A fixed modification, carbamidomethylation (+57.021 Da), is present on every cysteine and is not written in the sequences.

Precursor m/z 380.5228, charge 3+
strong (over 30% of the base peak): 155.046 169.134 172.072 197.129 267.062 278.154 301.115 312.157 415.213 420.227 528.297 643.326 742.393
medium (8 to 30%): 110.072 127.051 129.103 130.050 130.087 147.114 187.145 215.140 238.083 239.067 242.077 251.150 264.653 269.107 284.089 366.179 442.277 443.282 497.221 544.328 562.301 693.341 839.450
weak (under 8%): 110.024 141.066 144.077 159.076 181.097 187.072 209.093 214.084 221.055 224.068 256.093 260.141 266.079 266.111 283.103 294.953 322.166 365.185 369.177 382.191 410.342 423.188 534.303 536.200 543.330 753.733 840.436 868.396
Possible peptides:
1. NGEPVDLHMK - almost certain
Modified residues: none; Chemical formula: C48H78N14O16S; Theoretical neutral mass: 1138.5441 Da; Error: +2.2 ppm; Cleavages seen: 8 of 9; Taxon: Homo sapiens
Fragment assignments: y1 (147.114), y2 (278.154), y3 (415.213), y4 (528.297), y4 2+ (264.653), y5 (643.326), y5 2+ (322.166), y6 (742.393), y7 (839.450), y7 2+ (420.227), b2 (172.072), b3 (301.115), y1-H2O (129.103), y1-NH3 (130.087), y2-H2O (260.141), b2-NH3 (155.046), b3-H2O (283.103), b3-NH3 (284.089), a2 (144.077), GE-CO internal (159.076), PV-CO internal (169.134), GE internal (187.072), PV internal (197.129), LH internal (251.150), HM internal (269.107), PVD internal (312.157), DLH internal (366.179), LHM internal (382.191), DLHM internal (497.221), PVDLH internal (562.301), PVDLHM internal (693.341), imm. H (110.072)

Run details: Organism(s): Homo sapiens. Fragmentation was done with HCD.